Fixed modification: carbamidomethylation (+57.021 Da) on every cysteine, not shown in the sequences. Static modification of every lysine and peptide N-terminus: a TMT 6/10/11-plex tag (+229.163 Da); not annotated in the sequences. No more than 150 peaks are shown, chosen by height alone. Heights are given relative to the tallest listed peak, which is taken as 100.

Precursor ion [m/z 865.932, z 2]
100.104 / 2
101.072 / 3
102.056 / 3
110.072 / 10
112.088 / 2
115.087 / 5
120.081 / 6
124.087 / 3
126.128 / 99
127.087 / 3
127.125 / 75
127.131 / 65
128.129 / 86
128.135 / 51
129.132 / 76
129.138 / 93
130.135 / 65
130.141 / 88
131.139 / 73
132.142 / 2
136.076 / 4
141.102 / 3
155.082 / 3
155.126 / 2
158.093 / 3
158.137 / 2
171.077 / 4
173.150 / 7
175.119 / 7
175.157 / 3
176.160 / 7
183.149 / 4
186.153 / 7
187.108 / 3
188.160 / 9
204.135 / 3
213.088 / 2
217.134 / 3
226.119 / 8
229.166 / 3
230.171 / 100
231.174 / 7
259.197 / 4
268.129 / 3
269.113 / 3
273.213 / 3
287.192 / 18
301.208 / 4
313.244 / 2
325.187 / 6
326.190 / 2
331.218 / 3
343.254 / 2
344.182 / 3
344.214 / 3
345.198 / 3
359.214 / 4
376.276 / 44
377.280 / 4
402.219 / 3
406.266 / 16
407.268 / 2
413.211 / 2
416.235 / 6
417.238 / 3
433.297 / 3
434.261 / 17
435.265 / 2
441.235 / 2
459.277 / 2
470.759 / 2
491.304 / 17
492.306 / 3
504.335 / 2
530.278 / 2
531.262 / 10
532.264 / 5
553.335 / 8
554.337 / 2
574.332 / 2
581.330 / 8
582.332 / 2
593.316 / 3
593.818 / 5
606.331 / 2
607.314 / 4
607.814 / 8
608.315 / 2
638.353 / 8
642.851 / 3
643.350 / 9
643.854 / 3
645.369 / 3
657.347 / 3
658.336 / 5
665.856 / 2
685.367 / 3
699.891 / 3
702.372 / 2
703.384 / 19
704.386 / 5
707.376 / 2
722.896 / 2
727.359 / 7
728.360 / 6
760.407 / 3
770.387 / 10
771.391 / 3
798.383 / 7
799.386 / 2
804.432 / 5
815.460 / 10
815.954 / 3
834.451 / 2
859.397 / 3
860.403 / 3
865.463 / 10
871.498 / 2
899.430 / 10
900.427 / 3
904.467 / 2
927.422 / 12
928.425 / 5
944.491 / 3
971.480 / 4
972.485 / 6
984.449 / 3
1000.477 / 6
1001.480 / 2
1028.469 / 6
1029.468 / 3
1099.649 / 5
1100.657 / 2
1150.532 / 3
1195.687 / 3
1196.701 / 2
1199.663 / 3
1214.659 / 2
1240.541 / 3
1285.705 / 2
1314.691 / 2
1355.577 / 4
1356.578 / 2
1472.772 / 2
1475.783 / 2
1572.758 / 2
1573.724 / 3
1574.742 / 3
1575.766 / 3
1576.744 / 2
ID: GFFGCETPDDK 0.99
Modifications: only the fixed ones
Cleavages seen: 10 of 10
Protein match: Obscurin (Obscn, A2AAJ9)
Taxon: Mus musculus
Order taken from the database: none
Ions assigned:
102.056	Imm-E
120.081	Imm-F
126.128	reporter ion
127.125	reporter ion
127.131	reporter ion
128.129	reporter ion
128.135	reporter ion
129.132	reporter ion
129.138	reporter ion
130.135	reporter ion
130.141	reporter ion
131.139	reporter ion
132.142	reporter ion M+1
230.171	cleaved tag
231.174	cleaved tag M+1
259.197	a1
287.192	b1
376.276	y1
377.280	y1 M+1
406.266	a2
407.268	a2 M+1
434.261	b2
435.265	b2 M+1
491.304	y2
492.306	y2 M+1
553.335	a3
554.337	a3 M+1
581.330	b3
582.332	b3 M+1
606.331	y3
638.353	b4
685.367	y4-H2O
703.384	y4
704.386	y4 M+1
770.387	a5
771.391	a5 M+1
798.383	b5
799.386	b5 M+1
804.432	y5
899.430	a6
900.427	a6 M+1
927.422	b6
928.425	b6 M+1
1000.477	a7
1001.480	a7 M+1
1028.469	b7
1029.468	b7 M+1
1150.532	y8
1355.577	b10
1356.578	b10 M+1

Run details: The sample material stems from Mus musculus. The sample: material: skeletal muscle. Enzyme used for proteolysis: trypsin. The spectra were recorded on Q Exactive HF.